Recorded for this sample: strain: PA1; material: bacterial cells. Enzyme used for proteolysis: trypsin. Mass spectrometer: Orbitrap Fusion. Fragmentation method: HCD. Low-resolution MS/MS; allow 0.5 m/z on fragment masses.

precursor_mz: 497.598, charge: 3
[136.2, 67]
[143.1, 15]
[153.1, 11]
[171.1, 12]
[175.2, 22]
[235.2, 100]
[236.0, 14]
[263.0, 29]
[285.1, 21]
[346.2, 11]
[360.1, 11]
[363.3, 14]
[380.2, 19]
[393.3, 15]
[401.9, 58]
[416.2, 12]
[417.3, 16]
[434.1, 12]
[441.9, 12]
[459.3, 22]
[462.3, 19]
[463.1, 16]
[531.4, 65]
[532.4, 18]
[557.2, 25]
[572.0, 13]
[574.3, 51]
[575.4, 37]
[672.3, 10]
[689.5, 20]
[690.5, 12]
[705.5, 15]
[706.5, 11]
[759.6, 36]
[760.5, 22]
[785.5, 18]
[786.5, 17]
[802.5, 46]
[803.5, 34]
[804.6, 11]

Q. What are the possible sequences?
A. YVAAGINPMDLK(+43.01)R (confidence 0.90)

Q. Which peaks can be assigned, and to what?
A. 175.2 y1 +R, 346.2 y2 +K(+43.01), 574.3 y4 +DL, 705.5 y5 +M, 802.5 y6 +P, 401.9 y6 2+, 462.3 b5, 689.5 b7 +IN, 235.2 a2, 459.3 y3 or b9 2+, 136.2 Y immonium

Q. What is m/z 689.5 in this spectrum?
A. The ion observed at m/z 689.5 is b7. It represents the first 7 residues (YVAAGIN), charge 1+.

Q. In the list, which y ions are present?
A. y1, y2, y4, y5 and y6.